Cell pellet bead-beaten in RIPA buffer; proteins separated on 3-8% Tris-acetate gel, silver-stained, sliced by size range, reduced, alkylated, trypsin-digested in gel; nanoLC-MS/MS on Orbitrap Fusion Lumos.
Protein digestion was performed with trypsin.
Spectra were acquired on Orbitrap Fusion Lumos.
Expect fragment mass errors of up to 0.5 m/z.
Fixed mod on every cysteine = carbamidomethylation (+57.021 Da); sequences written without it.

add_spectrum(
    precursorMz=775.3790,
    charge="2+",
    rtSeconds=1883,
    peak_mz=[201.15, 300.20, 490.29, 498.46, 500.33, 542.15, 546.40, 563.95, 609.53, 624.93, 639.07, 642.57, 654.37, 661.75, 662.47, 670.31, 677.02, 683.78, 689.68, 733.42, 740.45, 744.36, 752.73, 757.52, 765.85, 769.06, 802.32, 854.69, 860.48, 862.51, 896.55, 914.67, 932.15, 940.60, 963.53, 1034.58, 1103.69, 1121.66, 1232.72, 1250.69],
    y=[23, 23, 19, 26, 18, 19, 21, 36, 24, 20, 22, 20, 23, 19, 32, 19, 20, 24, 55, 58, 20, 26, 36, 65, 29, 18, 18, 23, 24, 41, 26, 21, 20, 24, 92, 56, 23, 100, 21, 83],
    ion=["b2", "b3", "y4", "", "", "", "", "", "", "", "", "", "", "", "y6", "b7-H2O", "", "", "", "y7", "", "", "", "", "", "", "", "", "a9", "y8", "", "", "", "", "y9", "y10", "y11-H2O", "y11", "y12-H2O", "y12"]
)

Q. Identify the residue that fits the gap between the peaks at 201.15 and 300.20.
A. Observed difference: 99.05. Matching residue: valine (V). Residue mass: 99.07.

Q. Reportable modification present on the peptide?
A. Modifications to report: none.

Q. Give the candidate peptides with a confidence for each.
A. EAVESATEAATMIAR
Conf.: very strong
Other candidates: nothing close

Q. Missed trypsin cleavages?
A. No missed cleavages.

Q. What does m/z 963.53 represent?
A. m/z 963.53 is due to y9, that is, the last 9 residues (TEAATMIAR), charge 1+.

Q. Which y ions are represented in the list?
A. y4, y6, y7, y8, y9, y10, y11 and y12.

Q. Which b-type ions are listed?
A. b2 and b3.